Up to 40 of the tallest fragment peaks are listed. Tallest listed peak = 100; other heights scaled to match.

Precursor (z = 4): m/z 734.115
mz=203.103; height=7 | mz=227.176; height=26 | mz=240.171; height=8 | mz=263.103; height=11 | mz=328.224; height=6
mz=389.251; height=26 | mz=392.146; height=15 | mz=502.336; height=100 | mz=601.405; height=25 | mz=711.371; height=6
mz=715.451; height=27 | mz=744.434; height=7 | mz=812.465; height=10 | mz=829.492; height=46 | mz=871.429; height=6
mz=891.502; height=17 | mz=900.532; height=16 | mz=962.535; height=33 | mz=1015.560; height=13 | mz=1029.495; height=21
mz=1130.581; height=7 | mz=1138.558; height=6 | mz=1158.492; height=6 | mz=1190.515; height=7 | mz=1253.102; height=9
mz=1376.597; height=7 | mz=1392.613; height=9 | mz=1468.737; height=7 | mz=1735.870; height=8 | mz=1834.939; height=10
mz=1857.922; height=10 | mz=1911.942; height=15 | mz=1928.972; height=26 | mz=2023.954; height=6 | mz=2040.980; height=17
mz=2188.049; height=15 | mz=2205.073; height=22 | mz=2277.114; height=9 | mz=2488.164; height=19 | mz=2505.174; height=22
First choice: LITTGGDAFEAEREQWNDANNVLTIR
Certainty: tentative
Not ruled out: LITTGGDAFEAEREQWNDANNVLTLR (tentative)
Leucine and isoleucine cannot be told apart here.
Precursor neutral mass: 2932.431 Da
Fragment annotation for the leading candidate:
- y3, 389.251
- y4, 502.336
- y5, 601.405
- y6, 715.451
- y7, 829.492
- y8, 900.532
- y9, 1015.560
- y15, 1857.922
- y16, 1928.972
- y17++, 1029.495
- y18, 2205.073
- y19++, 1138.558
- y22, 2505.174
- y22++, 1253.102
- b2, 227.176
- b3, 328.224
- y7-NH3, 812.465
- y16-NH3, 1911.942
- y17-NH3, 2040.980
- y18-NH3, 2188.049
- y22-NH3, 2488.164
- b8-H2O, 711.371
- internal TT, 203.103

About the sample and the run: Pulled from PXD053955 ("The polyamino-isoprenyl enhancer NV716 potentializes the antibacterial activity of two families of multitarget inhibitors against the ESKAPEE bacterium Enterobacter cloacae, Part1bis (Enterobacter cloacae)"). Sample species: Enterobacter cloacae. Conditions of this sample: strain: ATCC 23355; material: cell lysate; extract: streptavidin enrichment of click-labelled proteins. Digestion: trypsin. The instrument was Q Exactive Plus. Fragments with a clear isotope pattern were recalculated as singly charged ions.